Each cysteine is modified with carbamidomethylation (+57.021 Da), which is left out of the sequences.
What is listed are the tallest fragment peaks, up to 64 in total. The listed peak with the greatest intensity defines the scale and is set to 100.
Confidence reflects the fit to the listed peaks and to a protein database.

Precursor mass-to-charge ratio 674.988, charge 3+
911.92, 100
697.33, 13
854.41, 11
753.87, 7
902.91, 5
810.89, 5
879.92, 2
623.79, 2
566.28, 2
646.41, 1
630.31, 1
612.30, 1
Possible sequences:
1. SIDSNIFDLLHVM[Oxidation]EDMK | 50%
2. SIDSNIFDLLHVMEDM[Oxidation]K | 40%
Localization is not certain.
Protein match: Merozoite surface protein MSA180 (PF3D7_1014100, Q8IJQ4) | Observed mass: 2021.942 Da
Annotated peaks, assuming the first: 566.28 [y9(2+)], 612.30 [b6-H2O], 623.79 [y10(2+)], 630.31 [b6], 697.33 [y11(2+)], 753.87 [y12(2+)], 810.89 [y13(2+)], 854.41 [y14(2+)], 879.92 [y15-CH4SO(2+)], 902.91 [y15-H2O(2+)], 911.92 [y15(2+)]

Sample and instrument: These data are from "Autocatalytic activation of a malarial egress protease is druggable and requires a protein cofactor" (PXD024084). The biological source of the sample is Plasmodium falciparum 3D7. Recorded for this sample: material: schizonts (in human erythrocytes); extract: anti-HA immunoprecipitate, SDS-PAGE gel band; fraction: gel band J. The enzyme used for digestion was trypsin. Acquisition details: instrument Orbitrap Fusion Lumos, fragmentation CID.